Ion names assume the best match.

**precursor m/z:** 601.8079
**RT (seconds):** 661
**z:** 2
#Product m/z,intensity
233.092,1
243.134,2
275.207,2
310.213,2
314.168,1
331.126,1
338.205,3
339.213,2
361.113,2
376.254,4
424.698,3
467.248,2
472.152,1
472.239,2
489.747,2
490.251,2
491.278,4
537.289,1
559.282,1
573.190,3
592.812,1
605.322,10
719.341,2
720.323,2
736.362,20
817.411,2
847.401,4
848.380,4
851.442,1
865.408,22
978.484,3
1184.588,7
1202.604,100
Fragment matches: 243.134 IE internal | 275.207 y2 | 310.213 a3 | 338.205 b3 | 361.113 MND internal | 376.254 y3 | 424.698 y7-NH3^2 | 467.248 b4 | 489.747 y8^2 | 491.278 y4 | 537.289 y9-H2O^2 | 605.322 y5 | 719.341 y6-NH3 | 736.362 y6 | 847.401 y7-H2O | 848.380 y7-NH3 | 865.408 y7 | 978.484 y8 | 1202.604 precursor
ID: (pyro)-ELIEMNDTKK - fair, 65%

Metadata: The sample under study is from Akkermansia muciniphila ATCC BAA-835. Sample conditions: strain: ATCC BAA-835; treatment: monoculture; medium: BHI base medium; material: cell pellet; time: 24 h. Digestion was done with trypsin. MS instrument: timsTOF Pro.